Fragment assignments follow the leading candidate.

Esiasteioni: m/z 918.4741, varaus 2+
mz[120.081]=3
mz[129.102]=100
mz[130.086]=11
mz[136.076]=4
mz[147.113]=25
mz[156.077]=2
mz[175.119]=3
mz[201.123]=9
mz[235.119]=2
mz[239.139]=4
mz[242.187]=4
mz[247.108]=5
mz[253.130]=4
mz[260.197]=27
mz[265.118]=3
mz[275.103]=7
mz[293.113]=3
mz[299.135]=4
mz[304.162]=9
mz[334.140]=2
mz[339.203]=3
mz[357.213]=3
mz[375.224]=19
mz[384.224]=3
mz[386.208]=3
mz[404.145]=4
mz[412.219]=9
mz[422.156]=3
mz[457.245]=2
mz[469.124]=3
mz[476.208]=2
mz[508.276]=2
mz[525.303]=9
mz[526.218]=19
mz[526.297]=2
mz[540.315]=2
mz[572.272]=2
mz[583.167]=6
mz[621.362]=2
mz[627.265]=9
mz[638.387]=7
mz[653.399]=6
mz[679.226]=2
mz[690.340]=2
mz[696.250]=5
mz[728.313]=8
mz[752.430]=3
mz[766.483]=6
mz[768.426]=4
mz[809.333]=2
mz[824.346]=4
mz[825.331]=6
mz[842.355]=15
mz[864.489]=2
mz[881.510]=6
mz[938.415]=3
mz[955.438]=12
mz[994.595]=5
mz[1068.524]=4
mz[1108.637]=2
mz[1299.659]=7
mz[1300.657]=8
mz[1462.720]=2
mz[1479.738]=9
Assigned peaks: 129.102 = y1-18 | 130.086 = y1-17 | 147.113 = y1 | 201.123 = a2 | 242.187 = y2-18 | 260.197 = y2 | 299.135 = internal-PSN | 339.203 = b3-18 | 357.213 = b3 | 375.224 = y3 | 412.219 = internal-PSNL | 469.124 = internal-TTC[Trioxidation]D | 525.303 = internal-PSNLL | 526.218 = y4 | 627.265 = y5 | 638.387 = internal-PSNLLL | 728.313 = y6 | 768.426 = b7 | 824.346 = y7-18 | 825.331 = y7-17 | 842.355 = y7 | 864.489 = b8-17 | 881.510 = b8 | 938.415 = y8-17 | 955.438 = y8 | 994.595 = b9 | 1068.524 = y9 | 1108.637 = b10 | 1462.720 = y13-17 | 1479.738 = y13
First choice: DLKPSNLLLNTTC[Trioxidation]DLK
Certainty: tentative, 45%
Lower-ranked matches: DLKPSNLLINTTC[Trioxidation]DLK - tentative, 45%
The I/L forms fit the peaks equally well.

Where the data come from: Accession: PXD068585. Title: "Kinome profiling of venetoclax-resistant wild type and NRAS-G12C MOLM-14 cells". The sample material stems from Homo sapiens. The sample: strain: MOLM-14; material: cells; genotype: NRAS G12C; extract: multiplexed kinase inhibitor bead enrichment. Protease for the digest: trypsin. How were the spectra acquired? On Q Exactive HF, using HCD.